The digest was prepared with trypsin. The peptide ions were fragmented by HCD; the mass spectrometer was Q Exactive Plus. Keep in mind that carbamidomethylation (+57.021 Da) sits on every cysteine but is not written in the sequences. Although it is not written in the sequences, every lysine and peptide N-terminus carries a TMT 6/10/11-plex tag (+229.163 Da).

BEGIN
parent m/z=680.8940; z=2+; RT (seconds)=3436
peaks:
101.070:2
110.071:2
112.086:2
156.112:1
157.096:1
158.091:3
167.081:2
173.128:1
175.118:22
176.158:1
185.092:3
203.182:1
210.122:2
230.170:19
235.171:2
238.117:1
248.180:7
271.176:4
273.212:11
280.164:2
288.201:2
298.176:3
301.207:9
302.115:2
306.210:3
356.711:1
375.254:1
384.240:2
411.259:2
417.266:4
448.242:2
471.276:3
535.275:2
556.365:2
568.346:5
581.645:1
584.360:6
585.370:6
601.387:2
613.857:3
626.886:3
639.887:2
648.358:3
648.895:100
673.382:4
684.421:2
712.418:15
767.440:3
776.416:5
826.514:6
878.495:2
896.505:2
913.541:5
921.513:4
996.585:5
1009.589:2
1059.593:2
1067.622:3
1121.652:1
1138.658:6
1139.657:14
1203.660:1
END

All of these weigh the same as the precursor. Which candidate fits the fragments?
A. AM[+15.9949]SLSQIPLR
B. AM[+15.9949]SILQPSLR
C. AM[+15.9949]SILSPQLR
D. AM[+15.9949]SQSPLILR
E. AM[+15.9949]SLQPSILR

Result: E, AM[+15.9949]SLQPSILR.

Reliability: very high, 99%
Peak labels: 175.118 = y1+ +R, 288.201 = y2+ +L, 585.370 = y5+ +PSI, 826.514 = y7+ +LQ, 913.541 = y8+ +S, 301.207 = b1+ +A, 448.242 = b2+ +M[+15.9949], 535.275 = b3+ +S, 648.358 = b4+ +L, 776.416 = b5+ +Q, 158.091 = y1-NH3+, 271.176 = y2-NH3+, 568.346 = y5-NH3+, 996.585 = y9-CH4SO+, 471.276 = b3-CH4SO+, 584.360 = b4-CH4SO+, 712.418 = b5-CH4SO+, 896.505 = b7-CH4SO+, 1009.589 = b8-CH4SO+, 273.212 = a1+, 648.895 = parent-CH4SO++, 280.164 = internal PSI-H2O, 298.176 = internal PSI, 411.259 = internal PSIL, 101.070 = immonium Q, 112.086 = immonium R-NH3, 230.170 = whole tag